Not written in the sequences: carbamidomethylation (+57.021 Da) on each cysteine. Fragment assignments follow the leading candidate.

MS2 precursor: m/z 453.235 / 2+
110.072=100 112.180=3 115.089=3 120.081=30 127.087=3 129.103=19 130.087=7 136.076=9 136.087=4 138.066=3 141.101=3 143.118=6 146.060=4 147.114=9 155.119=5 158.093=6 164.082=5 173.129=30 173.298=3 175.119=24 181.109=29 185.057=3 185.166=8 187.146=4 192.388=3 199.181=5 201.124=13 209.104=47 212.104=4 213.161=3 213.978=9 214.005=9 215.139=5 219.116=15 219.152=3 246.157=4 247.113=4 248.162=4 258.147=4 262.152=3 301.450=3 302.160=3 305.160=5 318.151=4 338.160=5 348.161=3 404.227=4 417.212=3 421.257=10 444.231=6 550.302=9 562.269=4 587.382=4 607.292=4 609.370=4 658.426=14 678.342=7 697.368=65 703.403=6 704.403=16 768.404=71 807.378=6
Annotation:
175.119,y1
421.257,y3
550.302,y4
697.368,y5
768.404,y6
209.104,b2
158.093,y1-NH3
305.160,y2-NH3
404.227,y3-NH3
338.160,b3-H2O
181.109,a2
444.231,prec-H2O^2
110.072,immonium H
120.081,immonium F
Top candidate: HAFEVFR (99%)
PTMs: none | Formula: C43H60N12O10 | Calculated monoisotopic mass: 904.4555 Da | Order not shown by the fragments: V5-F6

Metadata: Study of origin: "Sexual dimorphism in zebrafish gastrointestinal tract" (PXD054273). The sample derives from Danio rerio. Sample details: material: gastrointestinal tract. Cleavage enzyme: trypsin. Tandem mass spectra were obtained on Q Exactive HF by means of HCD fragmentation.